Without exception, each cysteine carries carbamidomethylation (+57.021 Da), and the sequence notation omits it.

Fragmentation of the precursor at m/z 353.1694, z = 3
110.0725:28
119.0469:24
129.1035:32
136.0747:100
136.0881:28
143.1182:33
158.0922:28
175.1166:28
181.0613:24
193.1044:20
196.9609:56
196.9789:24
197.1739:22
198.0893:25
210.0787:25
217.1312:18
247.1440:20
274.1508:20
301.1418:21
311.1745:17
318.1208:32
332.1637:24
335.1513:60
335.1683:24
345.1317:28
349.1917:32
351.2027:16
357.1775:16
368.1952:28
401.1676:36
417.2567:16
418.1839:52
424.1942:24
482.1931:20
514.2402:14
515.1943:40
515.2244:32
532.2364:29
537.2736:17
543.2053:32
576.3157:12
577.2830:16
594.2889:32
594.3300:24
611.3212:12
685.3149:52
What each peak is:
imm. Y 136.0747
y2 335.1513
y2-NH3 318.1208
b3 349.1917
y4-CH4SO 532.2364
y1-NH3 158.0922
y1 175.1166
b3-NH3 332.1637
b2-H2O 274.1508
y3 482.1931
b5 576.3157
Assignment: KYGLNM(ox)CR
Probability correct: 95%
Alternatives: n/a
Modifications: oxidation on M6
Molecular formula: C43H72N14O13S2
Calculated mass: 1056.4845 Da
Precursor error: +1.8 ppm
Matched intensity: 29%
Bonds covered: 4 of 7
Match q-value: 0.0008
Protein match: Small ribosomal subunit protein uS14 (Rps29, P62274)
Protein positions: 33-40
Organism: Mus musculus
Stretches of unproven order: K1-G3, L4-N5

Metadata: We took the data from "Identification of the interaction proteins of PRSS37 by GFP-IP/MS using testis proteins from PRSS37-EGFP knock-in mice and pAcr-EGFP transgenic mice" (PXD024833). Species sampled: Mus musculus. Sample conditions: material: testis; genotype: pAcr-EGFP transgenic; extract: anti-GFP immunoprecipitation. For digestion, trypsin was used. The instrument in this experiment was TripleTOF 5600.